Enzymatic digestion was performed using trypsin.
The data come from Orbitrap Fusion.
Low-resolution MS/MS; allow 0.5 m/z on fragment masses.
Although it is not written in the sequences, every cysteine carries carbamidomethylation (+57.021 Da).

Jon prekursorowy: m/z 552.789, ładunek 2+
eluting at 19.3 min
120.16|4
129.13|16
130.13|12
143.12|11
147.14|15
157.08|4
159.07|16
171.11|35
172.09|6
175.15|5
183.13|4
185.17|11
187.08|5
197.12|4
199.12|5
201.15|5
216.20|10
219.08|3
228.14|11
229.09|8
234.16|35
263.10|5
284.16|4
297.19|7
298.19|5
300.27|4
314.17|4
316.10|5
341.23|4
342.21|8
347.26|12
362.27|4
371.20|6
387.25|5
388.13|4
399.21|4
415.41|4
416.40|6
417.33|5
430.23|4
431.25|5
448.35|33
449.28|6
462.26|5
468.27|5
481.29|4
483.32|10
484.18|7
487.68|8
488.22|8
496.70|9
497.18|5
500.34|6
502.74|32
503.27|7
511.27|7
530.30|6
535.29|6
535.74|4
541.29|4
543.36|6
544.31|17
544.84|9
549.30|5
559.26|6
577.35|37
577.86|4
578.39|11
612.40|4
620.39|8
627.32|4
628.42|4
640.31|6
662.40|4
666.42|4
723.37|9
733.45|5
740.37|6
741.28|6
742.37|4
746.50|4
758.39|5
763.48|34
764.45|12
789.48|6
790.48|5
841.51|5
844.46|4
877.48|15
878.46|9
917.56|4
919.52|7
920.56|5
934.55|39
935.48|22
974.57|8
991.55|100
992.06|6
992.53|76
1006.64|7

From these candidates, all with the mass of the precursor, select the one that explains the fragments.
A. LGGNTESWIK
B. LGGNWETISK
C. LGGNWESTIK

The answer is B.

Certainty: 0.99
Matched peaks: 129.13: y1-18 | 143.12: a2 | 147.14: y1 | 159.07: immonium W | 171.11: b2 | 216.20: y2-18 | 228.14: b3 | 234.16: y2 | 314.17: a4 | 342.21: b4 | 347.26: y3 | 431.25: y4-17 | 448.35: y4 | 449.28: y4 M+1 | 500.34: a5 | 511.27: b5-17 | 577.35: y5 | 640.31: b6-17 | 740.37: b7-18 | 758.39: b7 | 763.48: y6 | 764.45: y6 M+1 | 877.48: y7 | 878.46: y7 M+1 | 934.55: y8 | 935.48: y8 M+1 | 974.57: y9-17 | 991.55: y9